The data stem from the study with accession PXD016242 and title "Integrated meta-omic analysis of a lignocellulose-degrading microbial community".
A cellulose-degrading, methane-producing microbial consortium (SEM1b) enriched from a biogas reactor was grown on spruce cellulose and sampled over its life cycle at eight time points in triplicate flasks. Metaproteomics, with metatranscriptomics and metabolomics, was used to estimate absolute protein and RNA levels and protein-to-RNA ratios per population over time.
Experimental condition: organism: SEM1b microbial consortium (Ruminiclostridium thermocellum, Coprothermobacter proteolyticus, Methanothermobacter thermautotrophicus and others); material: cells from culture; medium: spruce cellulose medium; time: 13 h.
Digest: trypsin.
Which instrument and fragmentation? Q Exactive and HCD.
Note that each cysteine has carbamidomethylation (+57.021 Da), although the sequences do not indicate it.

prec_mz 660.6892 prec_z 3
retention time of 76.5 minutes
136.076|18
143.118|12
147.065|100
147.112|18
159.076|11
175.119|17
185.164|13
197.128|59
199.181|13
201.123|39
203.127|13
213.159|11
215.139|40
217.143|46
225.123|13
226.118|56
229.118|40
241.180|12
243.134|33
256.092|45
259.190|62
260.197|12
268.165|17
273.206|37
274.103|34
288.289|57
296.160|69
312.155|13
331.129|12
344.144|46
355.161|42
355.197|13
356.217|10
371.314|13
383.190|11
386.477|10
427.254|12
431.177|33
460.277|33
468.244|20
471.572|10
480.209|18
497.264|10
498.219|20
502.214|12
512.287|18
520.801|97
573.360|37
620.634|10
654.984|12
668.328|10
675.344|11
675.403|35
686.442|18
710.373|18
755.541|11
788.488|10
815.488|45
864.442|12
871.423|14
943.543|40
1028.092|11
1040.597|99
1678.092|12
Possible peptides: {"(-17.03)-QIASDLDLTPQEIIEALK": "99%"}
Calculated mass: 1979.0463 Da | Matched intensity: 51% | Cleavages seen: 12 of 17 | Protein match: Transcription termination/antitermination protein NusA (nusA, B5Y929) | Protein positions: 19-36 | Observed mass: 1979.046 Da | Order not shown by the fragments: Q1-I2, L6-T9, E15-A16
Assigned peaks: 147.112 -> y1 | 197.128 -> a2 | 225.123 -> b2 | 256.092 -> int ASD-H2O | 260.197 -> y2 | 268.165 -> a3 | 274.103 -> int ASD | 296.160 -> b3 | 344.144 -> int DLD | 355.161 -> int PQE | 355.197 -> a4 | 356.217 -> int EII | 383.190 -> b4 | 427.254 -> int IIEA | 431.177 -> int SDLD | 460.277 -> y4 | 468.244 -> int PQEI | 480.209 -> b5-H2O | 498.219 -> b5 | 512.287 -> y9-NH3^2 | 520.801 -> y9^2 | 573.360 -> y5 | 686.442 -> y6 | 710.373 -> int PQEIIE | 815.488 -> y7 | 943.543 -> y8 | 1040.597 -> y9